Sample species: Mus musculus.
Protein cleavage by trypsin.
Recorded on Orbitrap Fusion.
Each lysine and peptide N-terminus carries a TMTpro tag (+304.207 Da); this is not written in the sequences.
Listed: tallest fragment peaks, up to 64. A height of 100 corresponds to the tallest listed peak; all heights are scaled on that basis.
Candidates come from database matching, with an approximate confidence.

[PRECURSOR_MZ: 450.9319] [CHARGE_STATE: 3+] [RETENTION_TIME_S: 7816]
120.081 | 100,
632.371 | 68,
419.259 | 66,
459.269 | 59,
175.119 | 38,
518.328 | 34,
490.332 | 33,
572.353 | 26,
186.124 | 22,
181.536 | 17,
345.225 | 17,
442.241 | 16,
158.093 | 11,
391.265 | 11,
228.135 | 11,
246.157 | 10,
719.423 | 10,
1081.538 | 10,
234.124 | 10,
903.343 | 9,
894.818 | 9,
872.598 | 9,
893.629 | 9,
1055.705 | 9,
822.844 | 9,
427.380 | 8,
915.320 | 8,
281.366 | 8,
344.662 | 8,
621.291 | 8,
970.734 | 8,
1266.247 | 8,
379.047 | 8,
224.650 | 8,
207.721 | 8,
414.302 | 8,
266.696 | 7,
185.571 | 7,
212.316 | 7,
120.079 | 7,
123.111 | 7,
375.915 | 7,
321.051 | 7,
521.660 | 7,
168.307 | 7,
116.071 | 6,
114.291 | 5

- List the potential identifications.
  1. GGVNFLNVAR 0.99

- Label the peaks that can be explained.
  120.08 immonium F | 158.09 y1-NH3 | 175.12 y1 | 228.14 LN internal | 246.16 y2 | 345.23 y3 | 391.27 a2 | 419.26 b2 | 442.24 y4-NH3 | 459.27 y4 | 490.33 a3 | 518.33 b3 | 572.35 y5 | 632.37 b4 | 719.42 y6

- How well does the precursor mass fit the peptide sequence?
  The calculated m/z is 450.9320, so the error is -0.1 ppm.

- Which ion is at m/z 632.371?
  mz=632.371; ion=b4; description=the first 4 residues (GGVN), charge 1+

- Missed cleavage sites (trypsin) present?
  No missed cleavages.